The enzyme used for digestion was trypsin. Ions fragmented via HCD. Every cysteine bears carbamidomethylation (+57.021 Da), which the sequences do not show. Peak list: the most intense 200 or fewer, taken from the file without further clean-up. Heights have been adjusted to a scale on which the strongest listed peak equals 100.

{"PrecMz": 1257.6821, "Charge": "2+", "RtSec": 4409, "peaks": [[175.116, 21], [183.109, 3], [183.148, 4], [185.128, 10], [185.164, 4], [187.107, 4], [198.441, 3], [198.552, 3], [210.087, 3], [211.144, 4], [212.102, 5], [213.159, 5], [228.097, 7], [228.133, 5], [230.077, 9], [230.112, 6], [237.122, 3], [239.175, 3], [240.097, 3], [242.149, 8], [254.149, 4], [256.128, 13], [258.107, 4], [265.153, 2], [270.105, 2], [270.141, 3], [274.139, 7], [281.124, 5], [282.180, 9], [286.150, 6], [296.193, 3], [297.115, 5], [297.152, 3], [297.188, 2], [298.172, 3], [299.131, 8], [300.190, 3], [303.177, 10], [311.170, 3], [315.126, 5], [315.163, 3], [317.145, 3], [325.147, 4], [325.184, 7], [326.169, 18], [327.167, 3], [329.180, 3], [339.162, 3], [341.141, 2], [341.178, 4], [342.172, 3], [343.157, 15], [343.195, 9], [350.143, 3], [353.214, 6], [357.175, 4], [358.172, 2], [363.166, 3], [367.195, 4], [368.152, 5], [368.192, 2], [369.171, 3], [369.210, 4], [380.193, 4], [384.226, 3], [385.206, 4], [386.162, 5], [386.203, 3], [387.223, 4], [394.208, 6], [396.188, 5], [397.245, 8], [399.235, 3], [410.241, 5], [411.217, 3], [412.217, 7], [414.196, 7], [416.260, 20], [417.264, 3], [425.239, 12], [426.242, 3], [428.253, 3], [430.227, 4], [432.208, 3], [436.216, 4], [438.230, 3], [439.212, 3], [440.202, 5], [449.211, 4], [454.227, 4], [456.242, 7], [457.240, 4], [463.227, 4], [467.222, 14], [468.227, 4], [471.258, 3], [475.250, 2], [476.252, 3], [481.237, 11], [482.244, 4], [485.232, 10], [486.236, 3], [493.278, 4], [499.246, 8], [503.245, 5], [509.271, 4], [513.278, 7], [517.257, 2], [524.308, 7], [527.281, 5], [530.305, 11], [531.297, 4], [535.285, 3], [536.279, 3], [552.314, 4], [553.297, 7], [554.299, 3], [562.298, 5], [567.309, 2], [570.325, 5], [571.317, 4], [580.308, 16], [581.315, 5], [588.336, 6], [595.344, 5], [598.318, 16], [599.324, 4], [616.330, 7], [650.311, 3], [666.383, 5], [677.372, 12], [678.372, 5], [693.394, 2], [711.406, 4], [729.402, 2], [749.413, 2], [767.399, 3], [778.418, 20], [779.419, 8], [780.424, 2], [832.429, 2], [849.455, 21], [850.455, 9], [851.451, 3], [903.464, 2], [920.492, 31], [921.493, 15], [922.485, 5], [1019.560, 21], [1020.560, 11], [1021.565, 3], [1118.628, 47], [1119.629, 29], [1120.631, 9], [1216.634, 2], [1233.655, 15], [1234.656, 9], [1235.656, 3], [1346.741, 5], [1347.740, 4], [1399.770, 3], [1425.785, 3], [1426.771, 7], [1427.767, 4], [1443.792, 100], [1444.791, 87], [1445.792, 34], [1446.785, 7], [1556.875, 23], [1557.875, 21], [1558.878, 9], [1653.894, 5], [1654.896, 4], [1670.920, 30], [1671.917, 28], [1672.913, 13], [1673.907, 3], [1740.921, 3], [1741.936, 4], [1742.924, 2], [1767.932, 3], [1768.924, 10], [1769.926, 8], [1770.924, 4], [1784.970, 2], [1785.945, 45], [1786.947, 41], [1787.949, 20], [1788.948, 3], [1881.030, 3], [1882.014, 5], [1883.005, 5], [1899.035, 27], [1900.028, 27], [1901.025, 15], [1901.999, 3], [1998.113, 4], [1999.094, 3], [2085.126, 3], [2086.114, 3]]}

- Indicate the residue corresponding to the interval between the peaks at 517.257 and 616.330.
  A difference of 99.073 is observed; it matches valine (V), residue mass 99.068.

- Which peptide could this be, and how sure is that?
  LAGTSSVIN[Deamidated]NLPLDVVAATFNLQR, probability 98%

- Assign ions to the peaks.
  1443.792  y_13
1444.791  y_13 iso1
1118.628  y_10
1785.945  y_16
1786.947  y_16 iso1
1445.792  y_13 iso2
920.492  y_8
1670.920  y_15
1119.629  y_10 iso1
1671.917  y_15 iso1
1899.035  y_17
1900.028  y_17 iso1
1556.875  y_14
175.116  y_1
1557.875  y_14 iso1
1019.560  y_9
849.455  y_7
416.260  y_3
778.418  y_6
1787.949  y_16 iso2
326.169  int. PLD
598.318  b_7-H2O
1901.025  y_17 iso2
921.493  y_8 iso1
1233.655  y_11
256.128  int. SSV-H2O
1672.913  y_15 iso2
425.239  int. PLDV
677.372  y_5
1020.560  y_9 iso1
530.305  y_4
185.128  b_2
303.177  y_2
1768.924  y_16-NH3
850.455  y_7 iso1
343.195  b_4
1558.878  y_14 iso2
282.180  int. SVI-H2O
1120.631  y_10 iso2
230.077  int. N[Deamidated]N
1234.656  y_11 iso1
1769.926  y_16-NH3 iso1
779.419  y_6 iso1
499.246  b_6-H2O
242.149  b_3
325.184  b_4-H2O
1426.771  y_13-NH3
412.217  b_5-H2O
524.308  int. PLDVV
456.242  int. IN[Deamidated]NL
274.139  int. SSV
1446.785  y_13 iso3
513.278  y_4-NH3
616.330  b_7
230.112  int. AGT
286.150  y_2-NH3
588.336  a_7
212.102  int. AGT-H2O
1882.014  y_17-NH3
595.344  int. PLDVVA
678.372  y_5 iso1
1346.741  y_12
228.133  int. NL
213.159  int. VI
1653.894  y_15-NH3
1883.005  y_17-NH3 iso1
599.324  b_7-H2O iso1
1654.896  y_15-NH3 iso1
387.223  int. SSVI
385.206  int. DVVA
1427.767  y_13-NH3 iso1
711.406  b_8-H2O
1770.924  y_16-NH3 iso2
1347.740  y_12 iso1
1998.113  y_18
183.148  int. LP-CO
211.144  int. LP
430.227  b_5
187.107  int. SV
185.164  int. VI-CO
1767.932  y_16-H2O
417.264  y_3 iso1
1425.785  y_13-H2O
426.242  int. PLDV iso1
1788.948  y_16 iso3
1021.565  y_9 iso2
1235.656  y_11 iso2
317.145  int. AGTS
300.190  int. SVI
399.235  y_3-NH3
1673.907  y_15 iso3
363.166  int. TFN
2085.126  y_19
476.252  int. TFNL
1881.030  y_17-H2O
851.451  y_7 iso2
2086.114  y_19 iso1
517.257  b_6
780.424  y_6 iso2
1216.634  y_11-NH3
832.429  y_7-NH3
903.464  y_8-NH3

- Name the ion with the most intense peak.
  The peak at m/z 1443.792 is y_13: the last 13 residues (PLDVVAATFNLQR), charge 1+.

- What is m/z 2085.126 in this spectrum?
  m/z 2085.126 is labelled y_19, which refers to the last 19 residues (SVINNLPLDVVAATFNLQR), charge 1+.

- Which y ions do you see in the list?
  y1, y2, y3, y4, y5, y6, y7, y8, y9, y10, y11, y12, y13, y14, y15, y16, y17, y18 and y19.